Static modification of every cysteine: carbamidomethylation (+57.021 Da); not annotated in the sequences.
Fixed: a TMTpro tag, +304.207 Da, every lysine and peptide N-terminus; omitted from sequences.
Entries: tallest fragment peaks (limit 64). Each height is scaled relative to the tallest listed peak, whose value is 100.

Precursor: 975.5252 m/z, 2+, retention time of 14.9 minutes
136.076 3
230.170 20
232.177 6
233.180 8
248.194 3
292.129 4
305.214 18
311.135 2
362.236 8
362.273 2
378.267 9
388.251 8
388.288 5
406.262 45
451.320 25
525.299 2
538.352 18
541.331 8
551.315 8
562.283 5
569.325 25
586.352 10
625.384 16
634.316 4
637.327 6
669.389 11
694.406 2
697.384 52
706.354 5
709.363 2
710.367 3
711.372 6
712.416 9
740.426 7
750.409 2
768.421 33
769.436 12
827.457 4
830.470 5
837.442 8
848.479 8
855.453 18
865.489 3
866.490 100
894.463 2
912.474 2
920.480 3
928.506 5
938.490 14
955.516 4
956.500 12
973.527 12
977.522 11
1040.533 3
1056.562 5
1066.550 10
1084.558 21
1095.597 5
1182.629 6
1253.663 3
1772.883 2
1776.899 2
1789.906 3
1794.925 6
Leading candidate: TYQASTQPGSSSK, probability 0.99
Elemental formula: C71[13C]14H138N18[15N]4O29
Error: +0.4 ppm
Intensity explained: 78%
Bonds covered: 12 of 12
Order taken from the database: none
Assignments:
136.076 3 Y immonium
230.170 20 ?
232.177 6 ?
233.180 8 ?
248.194 3 ?
292.129 4 internal-YQ
305.214 18 intact tag
311.135 2 ?
362.236 8 ?
362.273 2 ?
378.267 9 a1
388.251 8 ?
388.288 5 ?
406.262 45 b1
451.320 25 y1
525.299 2 ?
538.352 18 y2
541.331 8 a2
551.315 8 b2-H2O
562.283 5 ?
569.325 25 b2
586.352 10 ?
625.384 16 y3
634.316 4 ?
637.327 6 ?
669.389 11 a3
694.406 2 y4-H2O
697.384 52 b3
706.354 5 ?
709.363 2 ?
710.367 3 ?
711.372 6 ?
712.416 9 y4
740.426 7 a4
750.409 2 b4-H2O
768.421 33 b4
769.436 12 y5
827.457 4 a5
830.470 5 ?
837.442 8 b5-H2O
848.479 8 y6-H2O
855.453 18 b5
865.489 3 ?
866.490 100 y6
894.463 2 ?
912.474 2 ?
920.480 3 ?
928.506 5 a6
938.490 14 b6-H2O
955.516 4 ?
956.500 12 b6
973.527 12 ?
977.522 11 y7-NH3
1040.533 3 ?
1056.562 5 a7
1066.550 10 b7-H2O
1084.558 21 b7
1095.597 5 y8
1182.629 6 y9
1253.663 3 y10
1772.883 2 ?
1776.899 2 ?
1789.906 3 ?
1794.925 6 ?

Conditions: In terms of species, the sample is from Rattus norvegicus. Sample details: material: whole brain. Enzymatic digestion was performed using trypsin. Mass spectrometer Orbitrap Fusion, fragmentation HCD.